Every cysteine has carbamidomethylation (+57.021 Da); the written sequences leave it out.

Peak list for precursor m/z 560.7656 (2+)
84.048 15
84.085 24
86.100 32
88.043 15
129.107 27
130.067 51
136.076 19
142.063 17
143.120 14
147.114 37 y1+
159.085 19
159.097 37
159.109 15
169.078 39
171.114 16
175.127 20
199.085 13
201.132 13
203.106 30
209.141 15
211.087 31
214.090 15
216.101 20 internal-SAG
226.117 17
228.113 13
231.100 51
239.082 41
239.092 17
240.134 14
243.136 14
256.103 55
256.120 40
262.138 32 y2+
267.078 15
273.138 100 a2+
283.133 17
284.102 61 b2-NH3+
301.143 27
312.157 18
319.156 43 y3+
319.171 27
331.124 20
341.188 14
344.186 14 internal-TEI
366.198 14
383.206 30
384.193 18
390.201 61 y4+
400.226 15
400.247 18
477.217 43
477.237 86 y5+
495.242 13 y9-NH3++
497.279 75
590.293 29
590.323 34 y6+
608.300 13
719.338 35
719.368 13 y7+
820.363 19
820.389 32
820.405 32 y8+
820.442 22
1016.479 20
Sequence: NWTEISAGDK (0.99)
Mods: none | Error: -2.7 ppm | Intensity explained: 30% | Bond coverage: 8 of 9 | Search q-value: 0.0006 | Species: Helicobacter pylori | Neutral mass: 1119.517 Da | Order taken from the database: N1-W2

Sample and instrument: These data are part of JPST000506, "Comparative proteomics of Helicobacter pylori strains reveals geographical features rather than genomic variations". Cleavage enzyme: trypsin.